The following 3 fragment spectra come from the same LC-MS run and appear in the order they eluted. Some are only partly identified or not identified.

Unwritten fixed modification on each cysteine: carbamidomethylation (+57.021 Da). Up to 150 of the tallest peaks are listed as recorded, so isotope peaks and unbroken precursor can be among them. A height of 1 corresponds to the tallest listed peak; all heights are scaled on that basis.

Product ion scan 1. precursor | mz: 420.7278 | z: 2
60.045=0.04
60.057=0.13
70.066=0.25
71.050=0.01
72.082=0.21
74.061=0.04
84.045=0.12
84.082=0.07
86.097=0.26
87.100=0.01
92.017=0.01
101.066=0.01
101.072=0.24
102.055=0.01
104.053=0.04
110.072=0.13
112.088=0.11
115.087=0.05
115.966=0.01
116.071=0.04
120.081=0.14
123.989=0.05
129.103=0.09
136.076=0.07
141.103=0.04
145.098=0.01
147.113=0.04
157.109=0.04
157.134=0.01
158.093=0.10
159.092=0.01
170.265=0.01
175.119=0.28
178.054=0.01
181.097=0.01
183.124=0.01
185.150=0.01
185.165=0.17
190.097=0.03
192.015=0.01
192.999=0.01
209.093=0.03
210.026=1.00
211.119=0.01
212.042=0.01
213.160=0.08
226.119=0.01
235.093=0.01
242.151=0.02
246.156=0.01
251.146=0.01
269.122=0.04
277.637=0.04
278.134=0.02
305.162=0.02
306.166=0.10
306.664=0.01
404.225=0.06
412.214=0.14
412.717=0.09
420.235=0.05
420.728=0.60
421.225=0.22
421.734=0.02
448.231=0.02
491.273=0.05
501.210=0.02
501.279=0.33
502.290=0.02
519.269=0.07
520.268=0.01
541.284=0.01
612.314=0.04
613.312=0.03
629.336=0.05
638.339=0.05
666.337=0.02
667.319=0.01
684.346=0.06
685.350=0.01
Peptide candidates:
1. RAGYAFR - leaning
Observed mass: 839.441 Da
Annotated peaks:
112.088  immonium R-NH3
120.081  immonium F
136.076  immonium Y
157.109  y1-H2O
158.093  y1-NH3
175.119  y1
211.119  b2-NH3
305.162  y2-NH3
412.214  parent-NH3^2
412.717  parent-NH3^2 13C
420.235  a4
420.728  parent^2
448.231  b4
491.273  a5
519.269  b5
520.268  b5 13C
638.339  a6
666.337  b6
667.319  y6-NH3
684.346  y6
685.350  y6 13C

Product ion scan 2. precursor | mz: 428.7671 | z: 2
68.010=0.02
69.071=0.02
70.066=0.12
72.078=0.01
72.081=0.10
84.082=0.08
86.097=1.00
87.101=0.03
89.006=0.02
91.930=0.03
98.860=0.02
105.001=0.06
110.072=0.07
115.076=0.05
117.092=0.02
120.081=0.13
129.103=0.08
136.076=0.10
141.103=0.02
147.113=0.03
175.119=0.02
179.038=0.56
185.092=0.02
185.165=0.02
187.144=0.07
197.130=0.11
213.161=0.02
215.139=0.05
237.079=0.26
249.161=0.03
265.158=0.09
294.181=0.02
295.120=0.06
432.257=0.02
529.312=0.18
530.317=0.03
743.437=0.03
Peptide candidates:
1. ITLPSIGR - leaning
Observed mass: 855.520 Da
Annotated peaks:
70.066  immonium P
86.097  immonium L/I
87.101  immonium L/I 13C
175.119  y1
185.092  PS internal
187.144  a2
197.130  b2-H2O
215.139  b2
265.158  y5^2
432.257  y4
529.312  y5
530.317  y5 13C
743.437  y7

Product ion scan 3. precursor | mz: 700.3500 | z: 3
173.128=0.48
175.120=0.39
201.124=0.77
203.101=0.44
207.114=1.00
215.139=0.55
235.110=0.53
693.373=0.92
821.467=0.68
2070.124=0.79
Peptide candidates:
1. AYTEEDLDLVEKGFSNLR - tentative
Observed mass: 2098.028 Da
Annotated peaks:
175.120  y1
207.114  a2
235.110  b2
693.373  y6
821.467  y7

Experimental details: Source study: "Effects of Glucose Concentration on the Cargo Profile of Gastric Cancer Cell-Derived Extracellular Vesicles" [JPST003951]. The sample was taken from Mus musculus. Sample details: strain: GAN-KP gastric cancer cells; material: extracellular vesicles from conditioned medium. Proteins were digested with trypsin. Data acquired on Q Exactive.